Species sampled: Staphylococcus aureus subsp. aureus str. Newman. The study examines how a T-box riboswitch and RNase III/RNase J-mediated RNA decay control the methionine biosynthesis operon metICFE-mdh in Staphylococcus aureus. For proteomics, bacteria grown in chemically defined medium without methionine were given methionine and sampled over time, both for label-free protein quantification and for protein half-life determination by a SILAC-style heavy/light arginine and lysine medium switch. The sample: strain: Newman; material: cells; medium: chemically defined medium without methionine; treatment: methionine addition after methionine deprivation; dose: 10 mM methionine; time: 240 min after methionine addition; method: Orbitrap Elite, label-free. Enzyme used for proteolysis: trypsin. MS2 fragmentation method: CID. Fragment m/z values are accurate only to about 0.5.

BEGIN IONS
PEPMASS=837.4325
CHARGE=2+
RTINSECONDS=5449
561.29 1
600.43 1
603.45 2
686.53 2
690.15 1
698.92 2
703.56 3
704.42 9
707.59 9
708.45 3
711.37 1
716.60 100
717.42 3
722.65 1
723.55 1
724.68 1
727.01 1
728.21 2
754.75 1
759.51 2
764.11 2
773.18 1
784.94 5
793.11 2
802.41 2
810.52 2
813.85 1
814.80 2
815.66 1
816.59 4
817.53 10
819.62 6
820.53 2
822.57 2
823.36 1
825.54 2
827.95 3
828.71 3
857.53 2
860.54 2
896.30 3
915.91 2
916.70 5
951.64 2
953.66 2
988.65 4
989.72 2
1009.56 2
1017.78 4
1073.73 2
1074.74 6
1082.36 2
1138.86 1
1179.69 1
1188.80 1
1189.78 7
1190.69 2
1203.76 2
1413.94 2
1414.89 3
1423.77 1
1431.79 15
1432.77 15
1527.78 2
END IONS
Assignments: 603.45 is y5; 704.42 is y6 +T; 817.53 is y7 +I; 916.70 is y8 +V; 1017.78 is y9 +T; 1074.74 is y10 +G; 1189.78 is y11 +D; 1431.79 is y13 +NQ; 716.60 is y13++; 1527.78 is b14; 1413.94 is y13-H2O; 707.59 is y13-H2O++; 828.71 is parent-H2O++; 1190.69 is y11 isotope; 1432.77 is y13 isotope
Ranked matches:
#1 LENQDGTVITN[+0.9840]DILK (prob. 0.90)
Modified residues: deamidation on N11
Chemical formula: C71H120N18O28
Theoretical neutral mass: 1672.8519 Da
Error: -0.9 ppm
Intensity explained: 65%
Bonds covered: 9 of 14
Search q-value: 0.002
Species: Staphylococcus aureus
Order not shown by the fragments: L1-E2, N3-Q4, N11-L14